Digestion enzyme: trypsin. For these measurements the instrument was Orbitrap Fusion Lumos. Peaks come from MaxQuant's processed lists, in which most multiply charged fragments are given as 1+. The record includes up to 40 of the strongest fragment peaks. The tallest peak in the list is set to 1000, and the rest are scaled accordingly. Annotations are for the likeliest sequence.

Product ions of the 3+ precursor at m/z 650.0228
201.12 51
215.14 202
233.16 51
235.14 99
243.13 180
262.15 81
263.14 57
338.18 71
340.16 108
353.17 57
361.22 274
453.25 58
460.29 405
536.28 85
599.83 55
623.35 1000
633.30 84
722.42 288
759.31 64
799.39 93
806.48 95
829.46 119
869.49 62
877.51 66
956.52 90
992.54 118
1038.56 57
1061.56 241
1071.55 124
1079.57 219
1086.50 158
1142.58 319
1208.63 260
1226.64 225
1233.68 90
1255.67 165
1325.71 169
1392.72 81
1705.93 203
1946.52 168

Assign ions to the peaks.
LS internal at 201.12; a2 at 215.14; VY-CO internal at 235.14; b2 at 243.13; y2 at 262.15; VY internal at 263.14; LSH internal at 338.18; y3 at 361.22; y4 at 460.29; y9++ at 536.28; y5 at 623.35; y6 at 722.42; b7 at 806.48; y7 at 869.49; b8 at 877.51; y8 at 956.52; b9 at 992.54; b10-H2O at 1061.56; y9 at 1071.55; b10 at 1079.57; y10 at 1142.58; b11-H2O at 1208.63; b11 at 1226.64; y11 at 1255.67; b12 at 1325.71; y12 at 1392.72; y15 at 1705.93

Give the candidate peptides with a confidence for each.
LELLSHIADSFVYVVSR
Probability: 99%
Competing matches: n/a

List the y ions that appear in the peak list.
y2, y3, y4, y5, y6, y7, y8, y9, y10, y11, y12 and y15.

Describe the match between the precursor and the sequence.
With a calculated m/z of 650.0228, the error comes to 0.0 ppm.

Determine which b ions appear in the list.
b2, b7, b8, b9, b10, b11 and b12.